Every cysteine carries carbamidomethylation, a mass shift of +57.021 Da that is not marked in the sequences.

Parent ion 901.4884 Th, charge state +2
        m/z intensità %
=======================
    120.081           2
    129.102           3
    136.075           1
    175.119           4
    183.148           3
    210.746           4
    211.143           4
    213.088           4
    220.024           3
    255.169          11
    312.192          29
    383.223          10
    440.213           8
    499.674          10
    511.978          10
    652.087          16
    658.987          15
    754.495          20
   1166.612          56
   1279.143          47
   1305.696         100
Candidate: [Formyl]-ILGANPDINVYDITKK
Confidence in the match: 40%
Alternatives: something unlisted [60%]
Observed mass: 1800.962 Da
What each peak is: y1-H2O = 129.10 | Imm-Y = 136.08 | int(PD) = 213.09 | b2 = 255.17 | b3 = 312.19 | b4 = 383.22 | int(NPDI) = 440.21 | y11 = 1305.70

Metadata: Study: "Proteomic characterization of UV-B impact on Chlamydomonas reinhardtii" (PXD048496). Organism: Chlamydomonas reinhardtii. Cells disrupted with glass beads; membrane-enriched pellet solubilized in SDS/Laemmli, stacked in NuPAGE gel, in-gel trypsin digestion; nanoLC-MS/MS on a C18 column with 120-min gradient, Q Exactive HF, label-free. Experimental condition: material: cells, membrane-enriched pellet; treatment: control (UV-B blocked); time: 16 h; medium: High Salt Medium. enzyme=trypsin. The instrument in this experiment was Q Exactive HF.